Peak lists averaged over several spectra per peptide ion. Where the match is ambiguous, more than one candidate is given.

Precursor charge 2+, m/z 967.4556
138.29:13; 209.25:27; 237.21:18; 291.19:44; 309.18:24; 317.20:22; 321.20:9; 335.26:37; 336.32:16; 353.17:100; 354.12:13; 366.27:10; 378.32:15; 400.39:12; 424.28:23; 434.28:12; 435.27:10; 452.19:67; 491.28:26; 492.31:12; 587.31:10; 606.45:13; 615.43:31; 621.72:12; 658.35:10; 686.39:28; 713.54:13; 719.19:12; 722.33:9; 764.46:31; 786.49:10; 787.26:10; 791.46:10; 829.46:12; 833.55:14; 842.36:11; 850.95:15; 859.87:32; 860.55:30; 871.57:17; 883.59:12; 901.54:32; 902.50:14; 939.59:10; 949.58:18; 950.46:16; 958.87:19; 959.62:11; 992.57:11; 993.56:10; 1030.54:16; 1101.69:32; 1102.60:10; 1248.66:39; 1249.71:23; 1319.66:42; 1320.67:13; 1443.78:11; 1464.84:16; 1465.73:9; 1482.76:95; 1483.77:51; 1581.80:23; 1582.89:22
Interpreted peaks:
321.20 → y3
335.26 → b3-H2O
353.17 → b3
354.12 → b3 13C
378.32 → y4
424.28 → a4
434.28 → b4-H2O
452.19 → b4
491.28 → y5
587.31 → a5
606.45 → y6
615.43 → b5
658.35 → a6
686.39 → b6
764.46 → y8
791.46 → y15++
833.55 → b7
850.95 → b16++ or y16-H2O++
859.87 → y16++
901.54 → y9
902.50 → y9 13C
1030.54 → y10
1101.69 → y11
1102.60 → y11 13C
1248.66 → y12
1249.71 → y12 13C
1319.66 → y13
1320.67 → y13 13C
1443.78 → b13
1482.76 → y14
1483.77 → y14 13C
1581.80 → y15
1582.89 → y15 13C
Top candidate: NTHVYAFAEHGTDLGSSK (confident, 99%)
Matched intensity: 66%
Order not shown by the fragments: N1-T2, G11-T12, S16-K18

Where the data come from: The analysed material came from Zea mays. Peptides were fragmented with HCD. Fragments were measured at unit resolution, so match them within 0.5 m/z.